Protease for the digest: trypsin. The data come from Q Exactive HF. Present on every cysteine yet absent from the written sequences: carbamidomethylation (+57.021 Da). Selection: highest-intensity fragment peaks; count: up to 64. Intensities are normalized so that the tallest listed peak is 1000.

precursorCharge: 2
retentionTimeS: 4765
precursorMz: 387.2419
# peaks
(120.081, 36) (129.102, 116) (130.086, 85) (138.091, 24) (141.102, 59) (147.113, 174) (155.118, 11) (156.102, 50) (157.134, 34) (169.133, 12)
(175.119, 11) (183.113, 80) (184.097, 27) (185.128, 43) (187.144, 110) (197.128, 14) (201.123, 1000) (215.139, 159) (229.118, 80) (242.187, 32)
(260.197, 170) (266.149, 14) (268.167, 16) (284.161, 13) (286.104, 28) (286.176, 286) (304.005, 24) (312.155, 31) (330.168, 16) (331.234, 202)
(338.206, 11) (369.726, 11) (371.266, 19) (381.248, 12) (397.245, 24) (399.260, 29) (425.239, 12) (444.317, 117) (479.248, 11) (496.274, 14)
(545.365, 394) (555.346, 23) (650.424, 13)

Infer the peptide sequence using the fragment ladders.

The precursor at m/z 387.2419, charge 2+, has a neutral mass of 772.469 Da.

y ions in order from the C-terminus, measured from water plus a proton (19.018):
y1 147.113: +128.095 = K
y2 260.197: +113.084 = L/I
y3 331.234: +71.037 = A
y4 444.317: +113.083 = L/I
y5 545.365: +101.048 = T
From the final y ion to the whole peptide (MH+): 228.11 = a gap (could be D + L/I, or E + V, or M + P, in either order)

Take a proton (1.007) as the start and read the b series from the N-terminus:
b2 229.118: +228.111 = a gap (could be D + L/I, or E + V, or M + P, in either order)
b3 330.168: +101.050 = T

Together the steps give <gap 228.111>TLALK, with each open stretch written as its mass. L stands for leucine or isoleucine, which have the same mass.

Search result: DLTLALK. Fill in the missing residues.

The gap of 228.111 is DL, calculated 228.111.
Whole peptide: calculated 772.469 Da, measured 772.469.

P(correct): 95%
Labelled peaks:
a2	201.123
y5	545.365
TLA internal	286.176
y3	331.234
y1	147.113
y2	260.197
LT internal	215.139
y4	444.317
y1-18	129.102
LT-28 internal	187.144
y1-17	130.086
b2	229.118
LA internal	185.128
LA-28 internal	157.134
y2-18	242.187
b3-18	312.155
LTLA internal	399.260
b3	330.168
TLA-18 internal	268.167
b5-18	496.274
LT-18 internal	197.128
b4-18	425.239